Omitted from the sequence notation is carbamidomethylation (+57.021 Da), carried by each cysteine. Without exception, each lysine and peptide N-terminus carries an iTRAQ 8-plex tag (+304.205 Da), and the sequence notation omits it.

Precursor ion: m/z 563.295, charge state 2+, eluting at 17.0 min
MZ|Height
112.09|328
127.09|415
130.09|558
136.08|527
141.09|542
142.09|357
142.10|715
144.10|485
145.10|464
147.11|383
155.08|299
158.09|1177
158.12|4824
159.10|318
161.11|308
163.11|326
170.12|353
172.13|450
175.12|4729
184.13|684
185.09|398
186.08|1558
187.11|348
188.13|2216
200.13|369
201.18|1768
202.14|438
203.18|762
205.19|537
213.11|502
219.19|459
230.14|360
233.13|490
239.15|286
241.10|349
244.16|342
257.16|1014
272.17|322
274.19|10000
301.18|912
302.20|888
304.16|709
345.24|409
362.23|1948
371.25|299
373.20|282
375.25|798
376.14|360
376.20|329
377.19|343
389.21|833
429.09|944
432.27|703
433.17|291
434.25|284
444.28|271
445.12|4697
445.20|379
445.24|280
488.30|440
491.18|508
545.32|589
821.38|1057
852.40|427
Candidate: GPYDDVR, 99%
Modifications: only the fixed ones; Chemical formula: C42[13C]7H76N13[15N]O16; Matched intensity: 37%; Cleavages seen: 4 of 6; Precursor neutral mass: 1124.575 Da
Matched peaks: [(112.09, "imm(R-NH3)"), (136.08, "imm(Y)"), (158.09, "y1-NH3"), (175.12, "y1"), (257.16, "y2-NH3"), (274.19, "y2"), (362.23, "b1"), (376.14, "internal PYD"), (389.21, "y3"), (491.18, "internal PYDD"), (852.40, "b5")]

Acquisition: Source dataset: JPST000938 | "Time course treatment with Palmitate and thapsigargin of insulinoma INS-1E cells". Sample organism: Rattus rattus. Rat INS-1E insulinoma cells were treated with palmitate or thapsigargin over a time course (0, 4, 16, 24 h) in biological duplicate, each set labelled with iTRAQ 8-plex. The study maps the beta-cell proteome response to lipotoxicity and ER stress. Recorded for this sample: material: INS-1E insulinoma cells; strain: INS-1E. Proteolysis: trypsin. Acquisition details: instrument LTQ Orbitrap Velos, fragmentation HCD.